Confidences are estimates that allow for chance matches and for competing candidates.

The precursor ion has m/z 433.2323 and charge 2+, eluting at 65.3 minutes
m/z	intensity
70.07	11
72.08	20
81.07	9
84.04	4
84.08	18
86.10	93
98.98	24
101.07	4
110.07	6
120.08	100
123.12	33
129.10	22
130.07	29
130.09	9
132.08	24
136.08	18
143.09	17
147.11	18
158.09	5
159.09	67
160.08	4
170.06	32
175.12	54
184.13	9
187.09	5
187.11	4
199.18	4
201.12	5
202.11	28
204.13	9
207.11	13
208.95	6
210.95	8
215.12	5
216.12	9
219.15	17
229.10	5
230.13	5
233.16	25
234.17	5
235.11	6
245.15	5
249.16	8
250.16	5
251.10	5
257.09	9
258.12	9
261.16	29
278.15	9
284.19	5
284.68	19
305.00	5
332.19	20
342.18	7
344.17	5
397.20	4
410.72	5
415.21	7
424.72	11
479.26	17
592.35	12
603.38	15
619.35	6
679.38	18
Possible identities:
1) WSLFAGGK (confident)
Modified residues: none
Elemental formula: C42H60N10O10
Monoisotopic mass: 864.4494 Da
Precursor mass error: +0.8 ppm
Bond coverage: 7 of 7
Precursor neutral mass: 864.450 Da
Order taken from the database: none
Assigned peaks:
70.07	11	?
72.08	20	?
81.07	9	?
84.04	4	?
84.08	18	immonium K-NH3
86.10	93	immonium L/I
98.98	24	?
101.07	4	?
110.07	6	?
120.08	100	immonium F
123.12	33	?
129.10	22	y1-H2O
130.07	29	?
130.09	9	y1-NH3
132.08	24	?
136.08	18	?
143.09	17	?
147.11	18	y1
158.09	5	?
159.09	67	immonium W
160.08	4	?
170.06	32	?
175.12	54	?
184.13	9	?
187.09	5	?
187.11	4	y2-NH3
199.18	4	?
201.12	5	?
202.11	28	?
204.13	9	y2
207.11	13	?
208.95	6	?
210.95	8	?
215.12	5	?
216.12	9	?
219.15	17	?
229.10	5	?
230.13	5	?
233.16	25	?
234.17	5	?
235.11	6	?
245.15	5	?
249.16	8	?
250.16	5	?
251.10	5	?
257.09	9	?
258.12	9	?
261.16	29	y3
278.15	9	?
284.19	5	?
284.68	19	?
305.00	5	?
332.19	20	y4
342.18	7	?
344.17	5	?
397.20	4	?
410.72	5	?
415.21	7	?
424.72	11	parent-NH3 2+
479.26	17	y5
592.35	12	y6
603.38	15	?
619.35	6	?
679.38	18	y7

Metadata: Enzyme used for proteolysis: trypsin. Run on Q Exactive HF-X, fragmented with HCD.